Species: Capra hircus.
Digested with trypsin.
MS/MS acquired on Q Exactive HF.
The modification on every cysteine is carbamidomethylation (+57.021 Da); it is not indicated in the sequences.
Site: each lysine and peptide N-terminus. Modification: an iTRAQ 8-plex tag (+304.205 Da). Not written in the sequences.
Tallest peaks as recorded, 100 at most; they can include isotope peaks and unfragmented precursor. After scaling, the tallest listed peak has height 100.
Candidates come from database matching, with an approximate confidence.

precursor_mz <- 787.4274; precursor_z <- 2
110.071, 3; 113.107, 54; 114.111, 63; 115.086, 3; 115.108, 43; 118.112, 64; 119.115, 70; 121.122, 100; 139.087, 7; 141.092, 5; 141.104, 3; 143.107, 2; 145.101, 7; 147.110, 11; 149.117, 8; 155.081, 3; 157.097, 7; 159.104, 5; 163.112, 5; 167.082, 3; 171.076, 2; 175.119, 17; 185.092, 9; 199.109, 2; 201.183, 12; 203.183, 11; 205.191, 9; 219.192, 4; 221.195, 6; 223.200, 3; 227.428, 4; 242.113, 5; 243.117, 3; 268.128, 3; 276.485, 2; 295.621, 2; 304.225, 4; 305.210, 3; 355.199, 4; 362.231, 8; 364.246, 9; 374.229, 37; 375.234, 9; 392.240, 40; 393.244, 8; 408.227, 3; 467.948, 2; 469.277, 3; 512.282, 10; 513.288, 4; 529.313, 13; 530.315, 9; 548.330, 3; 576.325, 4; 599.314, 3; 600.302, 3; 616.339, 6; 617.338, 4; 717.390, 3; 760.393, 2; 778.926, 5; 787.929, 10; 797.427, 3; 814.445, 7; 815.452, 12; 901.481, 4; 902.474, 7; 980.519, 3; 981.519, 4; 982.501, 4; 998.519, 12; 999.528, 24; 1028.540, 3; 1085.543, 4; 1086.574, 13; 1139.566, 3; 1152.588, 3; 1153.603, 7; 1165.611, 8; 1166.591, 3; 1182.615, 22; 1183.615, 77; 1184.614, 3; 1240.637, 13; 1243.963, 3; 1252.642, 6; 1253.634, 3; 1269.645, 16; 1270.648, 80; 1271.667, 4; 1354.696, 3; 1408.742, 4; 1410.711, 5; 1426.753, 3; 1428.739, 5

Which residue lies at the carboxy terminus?
R, arginine.

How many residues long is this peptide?
The peptide is 13 residues long.

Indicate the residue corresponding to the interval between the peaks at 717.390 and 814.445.
The spacing comes out at 97.055. That corresponds to proline (P), residue mass 97.053.

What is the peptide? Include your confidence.
SPSPSPTSPGSLR
Confidence in the match: secure
Other candidates: nothing close

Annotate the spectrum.
reporter = 113.107; reporter = 114.111; reporter = 115.108; reporter = 118.112; reporter = 119.115; reporter = 121.122; y1 = 175.119; internal SPG = 242.113; internal PGSL = 355.199; a1 = 364.246; b1 = 392.240; b1 isotope = 393.244; y5-NH3 = 512.282; y5-NH3 isotope = 513.288; y5 = 529.313; y5 isotope = 530.315; a3 = 548.330; b3 = 576.325; y6-NH3 = 599.314; y6 = 616.339; y6 isotope = 617.338; y7 = 717.390; precursor-NH3^2+ = 778.926; y8-NH3 = 797.427; y8 = 814.445; y9 = 901.481; y10-H2O = 980.519; y10-NH3 = 981.519; y10 = 998.519; y11 = 1085.543; y12 = 1182.615

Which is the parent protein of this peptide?
Serine/threonine-protein kinase DCLK1 (DCLK1, A0A452FQ44), residues 330 to 342.

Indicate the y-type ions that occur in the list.
y1, y5, y6, y7, y8, y9, y10, y11 and y12.

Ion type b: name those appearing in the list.
b1 and b3.

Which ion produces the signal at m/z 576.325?
The identity of the m/z 576.325 peak is b3: the first 3 residues (SPS), charge 1+.